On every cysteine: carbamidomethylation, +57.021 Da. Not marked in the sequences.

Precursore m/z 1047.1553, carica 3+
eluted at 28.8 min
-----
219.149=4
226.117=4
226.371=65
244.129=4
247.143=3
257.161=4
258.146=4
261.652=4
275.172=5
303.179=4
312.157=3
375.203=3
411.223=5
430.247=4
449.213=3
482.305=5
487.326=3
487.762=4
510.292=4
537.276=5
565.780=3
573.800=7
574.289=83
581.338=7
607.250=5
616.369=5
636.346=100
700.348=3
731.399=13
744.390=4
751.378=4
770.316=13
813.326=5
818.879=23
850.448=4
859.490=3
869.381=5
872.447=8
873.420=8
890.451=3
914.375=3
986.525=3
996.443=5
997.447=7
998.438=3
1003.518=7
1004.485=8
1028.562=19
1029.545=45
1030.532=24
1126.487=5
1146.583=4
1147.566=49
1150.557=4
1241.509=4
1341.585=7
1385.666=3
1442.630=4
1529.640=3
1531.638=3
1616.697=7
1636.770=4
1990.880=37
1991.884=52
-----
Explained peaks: 607.250 (y5), 770.316 (y6 +Y), 869.381 (y7 +V), 997.447 (y8 +Q), 1126.487 (y9 +E), 1341.585 (y11 +SQ), 1442.630 (y12 +T), 1529.640 (y13 +S), 1616.697 (y14 +S), 1990.880 (y17 +VFQ), 731.399 (b7), 1991.884 (y17 13C)
Peptide call: IASKPYAFDRVFQSSTSQEQVYNDCAK
Confidence in the match: high
Other possibilities: n/a
Elemental formula: C137H207N37O46S
Precursor error: -8.8 ppm
Explained intensity: 21%
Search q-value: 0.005
Organism: Homo sapiens
Stretches of unproven order: I1-A7, F8-R10, V11-Q13, S17-Q18, N23-K27

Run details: The specimen is from Homo sapiens. Conditions of this sample: strain: MCF7; material: cells; extract: pan-14-3-3 immunoprecipitation. The enzyme used for digestion was trypsin. Instrument: Orbitrap Exploris 480 (fragmentation by HCD).